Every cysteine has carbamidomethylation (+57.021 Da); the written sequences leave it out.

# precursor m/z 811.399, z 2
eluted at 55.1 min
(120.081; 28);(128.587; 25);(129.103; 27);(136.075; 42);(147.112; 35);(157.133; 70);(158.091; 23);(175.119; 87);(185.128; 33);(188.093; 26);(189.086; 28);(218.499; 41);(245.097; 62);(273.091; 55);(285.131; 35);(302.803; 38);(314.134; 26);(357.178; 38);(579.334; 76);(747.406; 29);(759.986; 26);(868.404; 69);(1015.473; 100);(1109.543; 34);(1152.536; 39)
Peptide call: AIDGIHFCEPIGHR
Probability correct: 0.99
Also possible: none
Explained intensity: 51%
Annotation:
(120.081; 28) F immonium;(128.587; 25) unknown;(129.103; 27) unknown;(136.075; 42) unknown;(147.112; 35) unknown;(157.133; 70) a2+;(158.091; 23) y1-NH3+;(175.119; 87) y1+;(185.128; 33) b2+;(188.093; 26) unknown;(189.086; 28) unknown;(218.499; 41) unknown;(245.097; 62) unknown;(273.091; 55) unknown;(285.131; 35) unknown;(302.803; 38) unknown;(314.134; 26) unknown;(357.178; 38) b4+;(579.334; 76) y5+;(747.406; 29) unknown;(759.986; 26) unknown;(868.404; 69) y7+;(1015.473; 100) y8+;(1109.543; 34) unknown;(1152.536; 39) y9+

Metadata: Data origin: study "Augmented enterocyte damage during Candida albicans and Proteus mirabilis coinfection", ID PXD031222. Species in the dataset: Candida albicans and Proteus mirabilis HI4320. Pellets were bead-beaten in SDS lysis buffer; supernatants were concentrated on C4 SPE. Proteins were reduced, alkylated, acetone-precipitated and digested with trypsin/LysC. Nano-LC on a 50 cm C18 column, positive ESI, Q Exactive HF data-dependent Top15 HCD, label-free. The sample: strain: HI4320; medium: KBM cell culture medium; treatment: none (unconditioned medium); time: 5 h. Enzyme: trypsin. MS used: Q Exactive HF.